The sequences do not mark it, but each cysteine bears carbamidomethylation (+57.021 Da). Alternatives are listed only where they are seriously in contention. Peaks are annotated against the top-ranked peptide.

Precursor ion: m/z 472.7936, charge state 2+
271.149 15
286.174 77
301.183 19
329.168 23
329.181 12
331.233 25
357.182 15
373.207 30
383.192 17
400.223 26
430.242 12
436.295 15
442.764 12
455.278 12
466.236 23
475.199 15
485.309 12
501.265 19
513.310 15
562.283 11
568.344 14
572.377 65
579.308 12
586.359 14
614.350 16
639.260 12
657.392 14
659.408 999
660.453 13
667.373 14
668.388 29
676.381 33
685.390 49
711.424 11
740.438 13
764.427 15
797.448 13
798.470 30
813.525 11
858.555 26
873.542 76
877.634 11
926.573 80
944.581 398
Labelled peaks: 331.23: y3 +ALK | 572.38: y5 +QI | 659.41: y6 +S | 873.54: y7 +K(hib) | 286.17: b2 +AK(hib) | 373.21: b3 +S | 501.27: b4 +Q | 614.35: b5 +I | 685.39: b6 +A | 798.47: b7 +L | 667.37: b6-H2O | 657.39: a6 | 944.58: prec | 329.18: SQI internal
Top candidate: AK(hib)SQIALK
Confidence in the match: 90%
Next best: nothing close
Elemental formula: C42H77N11O13 | Calculated mass: 943.5702 Da | Backbone bonds with an ion: 7 of 7 | Protein's organism: Mus musculus | Stretches of unproven order: none

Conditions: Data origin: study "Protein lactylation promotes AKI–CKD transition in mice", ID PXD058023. The origin of the sample is Mus musculus. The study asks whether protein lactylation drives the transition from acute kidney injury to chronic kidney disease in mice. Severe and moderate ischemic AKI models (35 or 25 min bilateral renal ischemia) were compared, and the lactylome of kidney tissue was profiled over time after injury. Sample conditions: material: kidney. The protease used was trypsin. What were the spectra measured on? timsTOF Pro. These are deconvoluted peaks, so an ion of higher charge, the precursor included, can appear at its 1+ m/z.